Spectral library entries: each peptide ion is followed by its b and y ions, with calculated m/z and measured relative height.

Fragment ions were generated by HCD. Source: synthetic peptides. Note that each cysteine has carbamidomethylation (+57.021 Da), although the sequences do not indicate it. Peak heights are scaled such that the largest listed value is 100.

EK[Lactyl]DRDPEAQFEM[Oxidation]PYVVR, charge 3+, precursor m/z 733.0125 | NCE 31
175.119: 22 y1+, 187.132: 2 y3++, 274.187: 14 y2+, 317.190: 22 y5++, 330.166: 7 b2+
358.664: 2 b5++, 373.256: 14 y3+, 390.707: 14 y6++, 407.190: 2 b6++, 455.229: 2 y7++
471.712: 18 b7++, 507.230: 17 b8++, 528.763: 6 y8++, 536.319: 13 y4+, 571.260: 17 b9++
592.792: 1 y9++, 601.294: 7 b4+, 633.372: 100 y5+, 644.794: 6 b10++, 709.315: 2 b11++
741.358: 9 y12++, 780.407: 38 y6+, 782.833: 1 b12++, 813.374: 8 b6+, 831.359: 1 b13++
876.922: 1 y14++, 909.450: 24 y7+, 934.436: 5 y15++, 942.416: 21 b7+, 1013.453: 35 b8+
1034.494: 3 y16++, 1056.518: 23 y8+, 1141.512: 31 b9+, 1184.577: 2 y9+, 1255.614: 1 y10+
1288.580: 3 b10+, 1417.623: 4 b11+, 1564.658: 3 b12+

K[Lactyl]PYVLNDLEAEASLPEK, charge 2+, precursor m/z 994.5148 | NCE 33
147.113: 11 y1+, 276.155: 8 y2+, 298.176: 21 b2+, 373.208: 100 y3+, 461.239: 80 b3+
486.292: 12 y4+, 508.277: 2 b8++, 560.308: 27 b4+, 572.798: 6 b9++, 573.324: 11 y5+
608.316: 2 b10++, 644.361: 14 y6+, 658.322: 1 y12++, 672.838: 1 b11++, 673.392: 9 b5+
773.404: 6 y7+, 787.435: 5 b6+, 844.441: 11 y8+, 894.457: 6 y16++, 902.462: 9 b7+
973.484: 11 y9+, 1015.546: 5 b8+, 1086.568: 11 y10+, 1144.589: 10 b9+, 1201.595: 10 y11+
1215.626: 6 b10+, 1315.638: 22 y12+, 1344.668: 4 b11+, 1415.705: 2 b12+, 1428.722: 28 y13+
1527.790: 10 y14+, 1690.853: 5 y15+, 1787.906: 3 y16+

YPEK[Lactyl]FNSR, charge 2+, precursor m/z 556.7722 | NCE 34
175.119: 35 y1+, 261.123: 9 b2+, 262.151: 7 y2+, 369.179: 5 b5++, 376.194: 7 y3+
390.166: 3 b3+, 475.241: 100 y7++, 523.262: 27 y4+, 723.378: 35 y5+, 852.421: 63 y6+
949.474: 34 y7+

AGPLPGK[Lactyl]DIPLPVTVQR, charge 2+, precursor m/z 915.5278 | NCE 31
129.066: 4 b2+, 175.119: 23 y1+, 226.119: 76 b3+, 303.178: 7 y2+, 339.203: 14 b4+
402.246: 3 y3+, 436.255: 3 b5+, 461.256: 1 b9++, 503.294: 10 y4+, 511.821: 1 y9++
566.324: 1 b11++, 664.385: 1 b13++, 669.393: 1 y11++, 693.393: 3 b7+, 699.415: 26 y6+
746.430: 43 y13++, 802.972: 1 y14++, 808.420: 4 b8+, 812.499: 3 y7+, 880.009: 2 y16++
909.552: 100 y8+, 921.504: 4 b9+, 1018.557: 1 b10+, 1022.636: 22 y9+, 1131.641: 1 b11+
1137.663: 17 y10+, 1327.762: 1 b13+, 1337.779: 5 y11+, 1394.800: 11 y12+, 1491.853: 56 y13+
1604.937: 3 y14+

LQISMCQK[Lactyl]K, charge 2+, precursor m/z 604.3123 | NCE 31
147.113: 15 y1+, 242.150: 100 b2+, 347.229: 17 y2+, 355.234: 6 b3+, 442.266: 2 b4+
475.287: 6 y3+, 635.318: 1 y4+, 766.359: 1 y5+